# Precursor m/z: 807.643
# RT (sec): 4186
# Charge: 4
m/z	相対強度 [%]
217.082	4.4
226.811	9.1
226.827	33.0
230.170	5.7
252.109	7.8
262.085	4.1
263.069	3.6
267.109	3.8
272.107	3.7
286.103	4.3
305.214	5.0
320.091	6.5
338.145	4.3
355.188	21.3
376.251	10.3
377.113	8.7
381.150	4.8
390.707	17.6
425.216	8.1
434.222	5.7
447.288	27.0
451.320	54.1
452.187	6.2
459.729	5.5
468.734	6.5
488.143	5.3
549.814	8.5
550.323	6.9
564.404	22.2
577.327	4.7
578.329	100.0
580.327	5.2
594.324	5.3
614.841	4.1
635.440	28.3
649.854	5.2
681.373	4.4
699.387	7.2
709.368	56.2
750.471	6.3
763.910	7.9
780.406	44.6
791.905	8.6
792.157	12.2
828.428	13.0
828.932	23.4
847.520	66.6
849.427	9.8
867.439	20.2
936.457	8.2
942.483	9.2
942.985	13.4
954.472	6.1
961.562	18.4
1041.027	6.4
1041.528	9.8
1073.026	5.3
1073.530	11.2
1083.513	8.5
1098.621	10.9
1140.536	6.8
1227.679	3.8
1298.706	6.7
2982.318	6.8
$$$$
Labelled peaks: SE internal (217.082) | HN internal (252.109) | GGM[+15.9949] internal (262.085) | M[+15.9949]D internal (263.069) | EH internal (267.109) | intact tag (305.214) | GM[+15.9949]D internal (320.091) | AEH internal (338.145) | b1 (376.251) | GGM[+15.9949]D internal (377.113) | EHN internal (381.150) | b2 (447.288) | y1 (451.320) | AEHN internal (452.187) | y7++ (549.814) | y2 (564.404) | b3 (578.329) | y3 (635.440) | y9++ (649.854) | a4 (681.373) | y10++ (699.387) | b4 (709.368) | y4 (750.471) | y11++ (763.910) | b5 (780.406) | y12++ (828.428) | y12++ isotope (828.932) | y5 (847.520) | b6-H2O (849.427) | b6 (867.439) | b7-H2O (936.457) | y14++ (942.483) | y14++ isotope (942.985) | b7 (954.472) | y6 (961.562) | y17-CH4SO++ (1041.027) | y17-CH4SO++ isotope (1041.528) | y17++ (1073.026) | y17++ isotope (1073.530) | b8 (1083.513) | y7 (1098.621) | b9 (1140.536) | y9 (1298.706)
Suggested sequence: [+304.2071]-AAMMASSEGGM[+15.9949]DIEEVAEHNPDAIK[+304.2071]
Est. probability: 0.99
Formula: C122[13C]14H221N31[15N]4O48S3 | Backbone bonds with an ion: 21 of 24 | Species: Bdellovibrio bacteriovorus

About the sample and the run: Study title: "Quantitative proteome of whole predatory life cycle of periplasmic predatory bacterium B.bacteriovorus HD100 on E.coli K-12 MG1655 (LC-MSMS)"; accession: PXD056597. Sample origin: Bdellovibrio bacteriovorus HD100. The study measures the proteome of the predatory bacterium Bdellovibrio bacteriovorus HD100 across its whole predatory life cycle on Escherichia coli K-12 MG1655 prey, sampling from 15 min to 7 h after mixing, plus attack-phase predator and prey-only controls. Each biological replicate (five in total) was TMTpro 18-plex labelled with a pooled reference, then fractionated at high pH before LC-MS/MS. Proteins were proteolysed with trypsin. What were the spectra measured on? Orbitrap Fusion Lumos.